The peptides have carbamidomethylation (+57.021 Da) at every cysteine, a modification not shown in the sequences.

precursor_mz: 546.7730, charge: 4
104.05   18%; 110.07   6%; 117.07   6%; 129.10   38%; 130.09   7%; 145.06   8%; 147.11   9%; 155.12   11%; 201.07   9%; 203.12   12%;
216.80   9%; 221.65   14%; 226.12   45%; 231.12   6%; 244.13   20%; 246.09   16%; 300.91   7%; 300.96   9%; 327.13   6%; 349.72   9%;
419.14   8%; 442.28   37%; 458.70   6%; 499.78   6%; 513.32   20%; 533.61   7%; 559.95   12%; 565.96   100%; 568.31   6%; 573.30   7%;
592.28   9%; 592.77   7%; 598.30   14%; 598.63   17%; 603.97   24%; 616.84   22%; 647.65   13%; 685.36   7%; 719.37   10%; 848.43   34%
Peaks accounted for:
y4: 442.28
y4(2+): 221.65
y5 +A: 513.32
y7(2+) +GK: 349.72
y11(2+): 499.78
y12(2+) +H: 568.31
y13(2+) +P: 616.84
y14(2+) +H: 685.36
y16(3+) +ND: 533.61
y17(2+) +P: 848.43
y17(3+): 565.96
y18(3+) +N: 603.97
y19(3+) +M: 647.65
b2 +GS: 145.06
b3 +V: 244.13
b3-18: 226.12
a2: 117.07
VM-28 internal: 203.12
VM internal: 231.12
MN internal: 246.09
PND internal: 327.13
immonium M: 104.05
immonium H: 110.07
Call: GSVMNPNDHPHGGGEGKAPIGR 99%
Monoisotopic mass: 2183.0290 Da | Precursor mass error: +15.5 ppm | Share of listed intensity explained: 70% | Backbone bonds with an ion: 12 of 21 | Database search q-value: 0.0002 | Precursor neutral mass: 2183.063 Da

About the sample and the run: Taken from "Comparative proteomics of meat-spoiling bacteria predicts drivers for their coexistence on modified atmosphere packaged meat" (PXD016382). Sample details: material: bacterial cells; medium: meat simulation medium; time: exponential growth phase. The proteins had been digested by trypsin. These are HCD spectra acquired on Q Exactive HF-X.